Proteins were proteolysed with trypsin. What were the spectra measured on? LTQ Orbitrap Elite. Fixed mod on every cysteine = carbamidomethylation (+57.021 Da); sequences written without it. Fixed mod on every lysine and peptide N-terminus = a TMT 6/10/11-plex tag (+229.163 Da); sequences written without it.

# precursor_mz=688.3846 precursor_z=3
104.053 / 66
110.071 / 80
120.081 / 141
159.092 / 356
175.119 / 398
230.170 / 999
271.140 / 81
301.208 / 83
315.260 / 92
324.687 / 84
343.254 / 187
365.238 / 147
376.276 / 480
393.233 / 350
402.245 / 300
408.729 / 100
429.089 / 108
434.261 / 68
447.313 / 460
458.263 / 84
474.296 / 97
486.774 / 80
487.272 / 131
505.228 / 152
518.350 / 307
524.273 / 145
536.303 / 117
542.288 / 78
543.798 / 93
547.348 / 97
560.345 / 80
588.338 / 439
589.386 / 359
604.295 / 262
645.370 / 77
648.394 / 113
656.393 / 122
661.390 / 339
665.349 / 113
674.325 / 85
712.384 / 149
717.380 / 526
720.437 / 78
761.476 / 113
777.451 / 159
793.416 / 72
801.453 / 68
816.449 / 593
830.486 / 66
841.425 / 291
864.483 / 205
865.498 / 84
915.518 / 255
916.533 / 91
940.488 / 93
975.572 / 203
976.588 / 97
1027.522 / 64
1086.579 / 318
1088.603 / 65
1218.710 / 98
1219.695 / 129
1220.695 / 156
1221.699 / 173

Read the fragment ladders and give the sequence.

The precursor ion (m/z 688.3846, charge 3+) has a neutral mass of 2062.132 Da.

y series read C-terminus first; origin at water plus a proton (19.018):
y1 376.276: +357.258 = K(+229.16)
y2 447.313: +71.037 = A
y3 518.350: +71.037 = A
y4 589.386: +71.036 = A
y6 777.451: +188.065 = a gap (could be G + M, or S + T, in either order)
y7 864.483: +87.032 = S
The gap from the last y ion to the whole peptide (MH+) is 1198.66, which corresponds to an open gap

Here is the b series, read from the N-terminus and starting from a proton (1.007):
b2 505.228: +504.221 = a gap (could be C(+57.02) + D, after taking off the terminal +229.16, in either order)
b3 604.295: +99.067 = V
b4 717.380: +113.085 = L/I
b5 816.449: +99.069 = V
b6 915.518: +99.069 = V
b ion 1086.579: +171.061 = a gap (could be G + N, in either order)

Joining the ladders at b 1086.579 and y 864.483: 113.08 = L/I

Result: [504.221 Da]VLVV[171.061 Da]LS[188.065 Da]AAAK, incomplete where a mass is shown. Mass does not tell L from I, so L stands for either.

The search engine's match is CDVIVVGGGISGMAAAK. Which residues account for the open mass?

504.221 Da is (+229.16)-C(+57.02)D, whose residues add up to 504.221.
171.061 Da is GGG, whose residues add up to 171.064.
188.065 Da is GM, whose residues add up to 188.062.
The whole peptide comes to 2062.132 Da, against 2062.132 measured.

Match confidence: confident, 99%
Assigned peaks:
ion	m/z
y1	376.276
y2	447.313
y3	518.350
y4	589.386
y6	777.451
y7	864.483
b2	505.228
b3	604.295
b4	717.380
b5	816.449
b6	915.518
b9	1086.579
internal VGGG	271.140
imm. M	104.053
cleaved tag	230.170